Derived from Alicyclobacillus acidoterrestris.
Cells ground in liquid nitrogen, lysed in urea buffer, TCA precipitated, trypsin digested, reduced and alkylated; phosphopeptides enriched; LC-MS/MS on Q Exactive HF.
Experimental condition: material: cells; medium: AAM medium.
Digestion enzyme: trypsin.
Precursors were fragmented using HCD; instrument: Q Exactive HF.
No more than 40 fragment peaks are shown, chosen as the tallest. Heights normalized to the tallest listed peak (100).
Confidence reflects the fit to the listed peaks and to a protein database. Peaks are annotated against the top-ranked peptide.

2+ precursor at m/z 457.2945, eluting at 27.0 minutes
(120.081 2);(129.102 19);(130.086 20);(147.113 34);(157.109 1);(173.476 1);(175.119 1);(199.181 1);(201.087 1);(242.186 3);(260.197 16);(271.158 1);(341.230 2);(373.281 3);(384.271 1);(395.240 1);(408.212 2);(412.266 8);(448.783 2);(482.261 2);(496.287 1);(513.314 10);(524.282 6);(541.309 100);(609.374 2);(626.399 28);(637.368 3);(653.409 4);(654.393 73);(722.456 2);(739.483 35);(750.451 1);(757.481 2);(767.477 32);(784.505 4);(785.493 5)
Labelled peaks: 129.102: y1-H2O; 130.086: y1-NH3; 147.113: y1; 201.087: internal AE; 242.186: y2-H2O; 260.197: y2; 271.158: b5^2; 341.230: b3; 373.281: y3; 384.271: a4; 395.240: b4-NH3; 412.266: b4; 448.783: precursor-NH3^2; 513.314: a5; 524.282: b5-NH3; 541.309: b5; 626.399: a6; 637.368: b6-NH3; 654.393: b6; 739.483: a7; 750.451: b7-NH3; 757.481: y7; 767.477: b7
Proposed sequence: RAIAEILK
How sure: 99%
Mods: none; Elemental formula: C41H76N12O11; Monoisotopic mass: 912.5757 Da; Share of listed intensity explained: 94%; Protein match: Small ribosomal subunit protein uS8 (rpsH, T0BPB2); Protein's organism: Alicyclobacillus acidoterrestris; Observed mass: 912.574 Da; Order not shown by the fragments: A2-I3